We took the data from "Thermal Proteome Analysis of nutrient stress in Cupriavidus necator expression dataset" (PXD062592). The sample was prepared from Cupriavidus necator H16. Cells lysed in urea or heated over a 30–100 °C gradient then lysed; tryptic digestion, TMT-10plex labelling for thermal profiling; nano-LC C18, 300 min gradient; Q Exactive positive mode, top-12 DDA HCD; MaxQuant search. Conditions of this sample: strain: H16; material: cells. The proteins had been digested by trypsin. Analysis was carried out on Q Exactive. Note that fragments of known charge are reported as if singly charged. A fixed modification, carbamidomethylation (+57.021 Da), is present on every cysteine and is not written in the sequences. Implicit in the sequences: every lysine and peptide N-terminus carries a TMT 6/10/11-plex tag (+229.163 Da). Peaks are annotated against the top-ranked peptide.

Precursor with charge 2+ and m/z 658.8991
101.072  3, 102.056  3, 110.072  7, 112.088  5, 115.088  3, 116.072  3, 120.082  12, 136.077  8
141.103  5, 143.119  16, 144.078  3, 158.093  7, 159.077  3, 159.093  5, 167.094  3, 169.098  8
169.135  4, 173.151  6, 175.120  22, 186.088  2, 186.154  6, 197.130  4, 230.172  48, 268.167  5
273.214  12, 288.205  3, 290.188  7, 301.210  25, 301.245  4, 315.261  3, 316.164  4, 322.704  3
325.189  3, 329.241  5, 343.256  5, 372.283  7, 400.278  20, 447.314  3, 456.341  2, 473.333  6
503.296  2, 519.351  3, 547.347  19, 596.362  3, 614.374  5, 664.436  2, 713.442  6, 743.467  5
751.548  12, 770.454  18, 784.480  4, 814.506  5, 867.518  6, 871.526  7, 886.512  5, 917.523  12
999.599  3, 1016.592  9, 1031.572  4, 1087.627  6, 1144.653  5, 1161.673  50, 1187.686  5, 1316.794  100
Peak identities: {"prec+": 1316.794, "tag ion": 230.172, "b1+": 301.210, "y1+": 175.120, "b2+": 400.278, "b3+": 547.347, "y8+": 770.454, "a1+": 273.214, "y9+": 917.523, "immonium F": 120.082, "y10+": 1016.592, "y1-NH3+": 158.093, "b7+": 871.526, "a2+": 372.283, "immonium R-NH3": 112.088, "b5+": 743.467, "internal PVA": 268.167, "b6+": 814.506, "y3-NH3+": 316.164, "a3+": 519.351, "internal PVAG": 325.189, "y5+": 503.296}
Candidates: {"AVFPVAGLGTR": 0.99}
Calculated mass: 1315.7815 Da; Precursor error: +1.6 ppm; Matched intensity: 58%; Bond coverage: 7 of 10; From protein: UTP--glucose-1-phosphate uridylyltransferase (galU, Q0K840); Species: Cupriavidus necator; Observed mass: 1315.784 Da